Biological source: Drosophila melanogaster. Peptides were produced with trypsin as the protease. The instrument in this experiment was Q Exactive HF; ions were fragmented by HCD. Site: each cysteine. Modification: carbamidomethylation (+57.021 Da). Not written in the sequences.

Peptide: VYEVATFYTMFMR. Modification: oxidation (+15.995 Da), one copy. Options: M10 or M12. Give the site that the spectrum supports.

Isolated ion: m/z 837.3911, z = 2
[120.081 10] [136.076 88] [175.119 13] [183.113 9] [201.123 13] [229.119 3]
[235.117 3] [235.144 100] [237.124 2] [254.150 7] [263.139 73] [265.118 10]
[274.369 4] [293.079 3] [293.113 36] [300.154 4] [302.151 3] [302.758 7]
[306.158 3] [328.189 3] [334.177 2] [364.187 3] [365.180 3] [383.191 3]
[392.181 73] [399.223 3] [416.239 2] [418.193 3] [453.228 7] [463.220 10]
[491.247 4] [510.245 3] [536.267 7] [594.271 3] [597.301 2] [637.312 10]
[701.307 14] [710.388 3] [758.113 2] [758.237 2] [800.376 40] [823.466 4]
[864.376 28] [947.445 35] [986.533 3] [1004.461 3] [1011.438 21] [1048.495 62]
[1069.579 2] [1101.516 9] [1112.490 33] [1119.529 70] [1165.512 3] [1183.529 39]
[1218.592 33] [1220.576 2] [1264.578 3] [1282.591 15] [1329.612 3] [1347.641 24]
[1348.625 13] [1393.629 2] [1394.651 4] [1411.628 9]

The observation of y2 at 306.158 and y3 at 453.228 is consistent with M10 and inconsistent with M12. The residue carrying it is M10: VYEVATFYTM(ox)FMR.

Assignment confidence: secure, 99%
Fragment matches:
175.119: y1
306.158: y2
453.228: y3
701.307: y5
864.376: y6
1011.438: y7
1112.490: y8
1183.529: y9
1282.591: y10
1411.628: y11
263.139: b2
392.181: b3
491.247: b4
536.267: y4-CH4SO
637.312: y5-CH4SO
800.376: y6-CH4SO
947.445: y7-CH4SO
1048.495: y8-CH4SO
1119.529: y9-CH4SO
1165.512: y9-H2O
1218.592: y10-CH4SO
1264.578: y10-H2O
1347.641: y11-CH4SO
1393.629: y11-H2O
235.144: a2
364.187: a3
201.123: internal EV-CO
229.119: internal EV
237.124: internal YT-CO
265.118: internal YT
293.113: internal YE
300.154: internal EVA
463.220: internal YEVA
120.081: immonium F
136.076: immonium Y